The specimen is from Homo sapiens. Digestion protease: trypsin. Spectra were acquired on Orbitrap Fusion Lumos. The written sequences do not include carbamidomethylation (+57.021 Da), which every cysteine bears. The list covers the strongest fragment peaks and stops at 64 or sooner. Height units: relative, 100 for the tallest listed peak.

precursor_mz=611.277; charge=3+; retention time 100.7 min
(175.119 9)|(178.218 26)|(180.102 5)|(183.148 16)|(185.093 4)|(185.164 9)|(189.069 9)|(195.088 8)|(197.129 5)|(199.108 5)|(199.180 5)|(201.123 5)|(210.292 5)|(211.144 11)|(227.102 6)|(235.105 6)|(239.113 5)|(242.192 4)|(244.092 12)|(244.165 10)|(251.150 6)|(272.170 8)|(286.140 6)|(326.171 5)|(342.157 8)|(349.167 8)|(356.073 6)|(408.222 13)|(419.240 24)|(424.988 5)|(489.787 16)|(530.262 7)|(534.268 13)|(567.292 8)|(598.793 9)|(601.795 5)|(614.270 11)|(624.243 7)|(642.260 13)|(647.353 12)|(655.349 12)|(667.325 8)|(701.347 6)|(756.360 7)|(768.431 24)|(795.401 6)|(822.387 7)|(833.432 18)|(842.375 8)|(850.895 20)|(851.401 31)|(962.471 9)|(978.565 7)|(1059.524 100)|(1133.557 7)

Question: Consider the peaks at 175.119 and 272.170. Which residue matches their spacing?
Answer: Between the peaks lies a gap of 97.051, matching proline (P), for which the residue mass is 97.053.

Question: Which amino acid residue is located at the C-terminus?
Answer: Arginine (R)

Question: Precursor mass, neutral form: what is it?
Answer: Subtract 1.00728 from the m/z and multiply the result by 3: 1830.809 Da.

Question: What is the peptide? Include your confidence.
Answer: MGNEFGHPEWLDFPR (confidence 0.99)

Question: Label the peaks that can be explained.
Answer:
* 1059.524 = y8
* 851.401 = y14++ 13C
* 419.240 = y3
* 850.895 = y14++
* 833.432 = y6
* 534.268 = y4
* 244.092 = internal NE
* 647.353 = y5
* 189.069 = b2
* 962.471 = y7
* 598.793 = y9++
* 175.119 = y1
* 195.088 = internal GH
* 342.157 = internal FGH
* 842.375 = y14-NH3++
* 272.170 = y2
* 530.262 = y8++
* 756.360 = y12-H2O++
* 822.387 = y13++
* 227.102 = internal PE
* 199.108 = internal PE-CO